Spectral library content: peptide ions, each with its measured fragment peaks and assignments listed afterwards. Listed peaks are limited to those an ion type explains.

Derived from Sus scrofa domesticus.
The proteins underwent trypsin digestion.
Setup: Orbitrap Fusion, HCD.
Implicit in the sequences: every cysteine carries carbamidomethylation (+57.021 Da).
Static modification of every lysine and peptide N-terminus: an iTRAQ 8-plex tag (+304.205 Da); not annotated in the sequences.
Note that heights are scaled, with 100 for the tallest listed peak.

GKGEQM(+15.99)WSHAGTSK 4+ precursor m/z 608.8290
110.072/100(imm(H))  159.092/32(imm(W))  305.208/36(whole tag)  362.229/28(b1)  397.766/18(b2++)  451.314/48(y1)  452.760/21(y6++)  490.798/34(b4++)  538.346/35(y2)  554.828/65(b5++)
592.830/13(p-CH4SO++++)  593.082/14(p-CH4SO++++ isotope)  628.345/41(b6++)  639.397/16(y3)  696.415/75(y4)  755.895/14(b8-H2O++)  756.397/17(b8-NH3++)  764.903/15(b8++)  765.401/18(b8++ isotope)  767.451/59(y5)
904.515/14(y6)
Posterior probability: 0.99

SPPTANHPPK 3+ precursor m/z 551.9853
110.071/100(imm(H))  274.687/36(y2++)  296.156/9(PPT internal)  323.213/53(y3++)  364.243/8(a1)  392.240/76(b1)  451.314/90(y1)  481.240/36(PPTAN internal)  548.367/76(y2)  618.295/13(PPTANH internal)
645.420/51(y3)  669.383/9(b4-H2O)  758.434/8(b5)  872.473/31(b6)
Posterior probability: 0.99

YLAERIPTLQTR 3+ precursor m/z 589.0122
112.087/12(imm(R-NH3))  136.076/30(imm(Y))  158.093/21(y1-NH3)  175.119/66(y1)  259.140/13(y2-NH3)  468.269/60(b1)  492.800/16(y8++)  574.340/9(b7++)  581.352/29(b2)  592.842/12(y10++)
618.358/19(y5)  624.866/19(b8++)  649.385/18(y11++)  652.393/23(b3)  697.400/10(y6-H2O)  698.391/10(y6-NH3)  715.411/100(y6)  781.438/9(b4)  810.469/22(y7-H2O)  828.497/30(y7)
920.502/12(b5-NH3)  1167.646/10(y10-NH3)
Posterior probability: 0.99